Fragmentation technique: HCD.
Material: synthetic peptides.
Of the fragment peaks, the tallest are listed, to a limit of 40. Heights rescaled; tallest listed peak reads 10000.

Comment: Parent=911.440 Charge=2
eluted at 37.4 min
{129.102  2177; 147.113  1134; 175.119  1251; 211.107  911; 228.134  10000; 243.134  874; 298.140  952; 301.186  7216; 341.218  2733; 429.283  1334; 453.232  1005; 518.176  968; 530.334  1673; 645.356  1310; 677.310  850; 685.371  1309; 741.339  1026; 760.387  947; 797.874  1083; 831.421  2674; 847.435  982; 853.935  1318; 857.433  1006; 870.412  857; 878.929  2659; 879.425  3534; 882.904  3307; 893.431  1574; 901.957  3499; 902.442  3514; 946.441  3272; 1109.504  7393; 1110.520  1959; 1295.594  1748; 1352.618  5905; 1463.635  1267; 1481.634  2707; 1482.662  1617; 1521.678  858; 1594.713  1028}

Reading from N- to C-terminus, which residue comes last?
Lysine, K.

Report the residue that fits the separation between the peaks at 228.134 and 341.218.
The gap equals 113.084 and corresponds to leucine or isoleucine (L/I), which has a residue mass of 113.084.

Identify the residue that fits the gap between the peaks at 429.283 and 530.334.
For a gap of 101.051, the match is threonine (T), with residue mass 101.048.

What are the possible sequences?
LNIEGWYDADDTKPGK (confident)

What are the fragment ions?
228.134: b2, 1109.504: y10, 301.186: y3, 1352.618: y12, 902.442: precursor-H2O²⁺, 946.441: y9, 341.218: b3, 1481.634: y13, 831.421: y8, 129.102: y1-H2O, 1295.594: y11, 530.334: y5, 429.283: y4, 645.356: y6, 1463.635: y13-H2O, 147.113: y1, 797.874: y14²⁺, 1594.713: y14, 741.339: y13²⁺, 453.232: b4-NH3, 760.387: y7, 211.107: b2-NH3, 243.134: internal IE, 1521.678: b13